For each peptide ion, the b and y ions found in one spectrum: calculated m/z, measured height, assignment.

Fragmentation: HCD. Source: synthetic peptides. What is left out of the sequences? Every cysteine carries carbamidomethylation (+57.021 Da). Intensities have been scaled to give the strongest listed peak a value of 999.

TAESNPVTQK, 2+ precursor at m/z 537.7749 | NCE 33
147.113 / 210 (y1), 173.092 / 939 (b2), 275.171 / 90 (y2), 286.674 / 70 (y5^2+), 302.135 / 160 (b3), 376.219 / 519 (y3), 389.167 / 40 (b4), 475.287 / 50 (y4),
572.340 / 999 (y5), 686.383 / 250 (y6), 773.415 / 659 (y7), 902.458 / 829 (y8), 973.495 / 110 (y9)

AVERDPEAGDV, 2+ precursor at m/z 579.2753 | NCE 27
118.086 / 420 (y1), 171.113 / 410 (b2), 233.113 / 460 (y2), 290.135 / 290 (y3), 361.172 / 230 (y4), 434.712 / 310 (b8^2+), 463.222 / 150 (b9^2+), 520.736 / 440 (b10^2+),
571.283 / 470 (b5), 797.379 / 999 (b7), 868.416 / 729 (b8), 925.437 / 450 (b9), 987.438 / 380 (y9), 1040.464 / 729 (b10)

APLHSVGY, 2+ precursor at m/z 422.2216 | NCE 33
169.097 / 70 (b2), 182.081 / 999 (y1), 239.103 / 629 (y2), 338.177 / 80 (y6^2+), 386.703 / 250 (y7^2+), 419.240 / 160 (b4), 506.272 / 100 (b5), 562.262 / 100 (y5),
605.341 / 40 (b6), 662.362 / 100 (b7), 675.346 / 60 (y6), 772.399 / 60 (y7)

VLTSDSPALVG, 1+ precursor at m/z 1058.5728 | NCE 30
213.160 / 410 (b2), 288.192 / 130 (y3), 314.207 / 150 (b3), 359.229 / 50 (y4), 401.239 / 80 (b4), 456.282 / 999 (y5), 516.266 / 250 (b5), 543.314 / 100 (y6),
603.298 / 450 (b6), 700.351 / 120 (b7), 771.388 / 939 (b8), 884.472 / 589 (b9), 983.541 / 230 (b10)

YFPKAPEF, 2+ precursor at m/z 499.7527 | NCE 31
166.086 / 360 (y1), 295.129 / 40 (y2), 311.139 / 130 (b2), 344.687 / 190 (y6^2+), 392.182 / 909 (y3), 418.221 / 20 (y7^2+), 463.219 / 370 (y4), 591.314 / 110 (y5),
607.324 / 40 (b5), 688.366 / 999 (y6), 833.419 / 30 (b7), 835.435 / 30 (y7)